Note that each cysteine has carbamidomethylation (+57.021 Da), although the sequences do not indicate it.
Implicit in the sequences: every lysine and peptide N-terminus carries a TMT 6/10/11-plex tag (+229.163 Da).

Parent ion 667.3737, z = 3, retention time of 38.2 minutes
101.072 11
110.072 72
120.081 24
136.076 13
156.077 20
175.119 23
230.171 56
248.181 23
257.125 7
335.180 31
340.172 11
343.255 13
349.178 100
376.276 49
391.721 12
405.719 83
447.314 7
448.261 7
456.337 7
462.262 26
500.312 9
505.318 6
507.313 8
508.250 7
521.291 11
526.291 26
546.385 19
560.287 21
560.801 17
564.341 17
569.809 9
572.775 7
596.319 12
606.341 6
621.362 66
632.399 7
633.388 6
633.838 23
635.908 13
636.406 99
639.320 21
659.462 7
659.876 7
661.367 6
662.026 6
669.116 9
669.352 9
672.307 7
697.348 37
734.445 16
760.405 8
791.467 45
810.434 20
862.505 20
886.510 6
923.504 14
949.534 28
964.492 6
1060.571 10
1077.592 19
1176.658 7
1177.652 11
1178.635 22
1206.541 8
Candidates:
#1 DGASHLIQSAGLGGMK: 99%
Formula: C80[13C]8H148N22[15N]2O26S
Monoisotopic mass: 1999.0926 Da
Mass error: +3.3 ppm
Protein match: Solute carrier family 12 member 7 (Slc12a7, Q5RK27)
Organism: Rattus norvegicus
Neutral mass: 1999.099 Da
Identified fragments: immonium Q (101.07), immonium H (110.07), tag ion (230.17), b5-H2O 2+ (340.17), b5 2+ (349.18), y1 (376.28), b6 2+ (405.72), b7 2+ (462.26), y2 (507.31), b8 2+ (526.29), b4 (560.29), b9-H2O 2+ (560.80), y3 (564.34), b9 2+ (569.81), b10-H2O 2+ (596.32), y4 (621.36), b11 2+ (633.84), p-H2O 3+ (661.37), a5 (669.35), b5 (697.35), y5 (734.45), y6 (791.47), b6 (810.43), y7 (862.51), y8 (949.53), y9-NH3 (1060.57), y9 (1077.59)

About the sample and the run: The analysed material came from Rattus norvegicus. Sample conditions: material: adenohypophysis; multiplexed conditions: negative control and GnRH (gonadorelin) treated. The digest was prepared with trypsin. Instrument and fragmentation method: Q Exactive HF, HCD.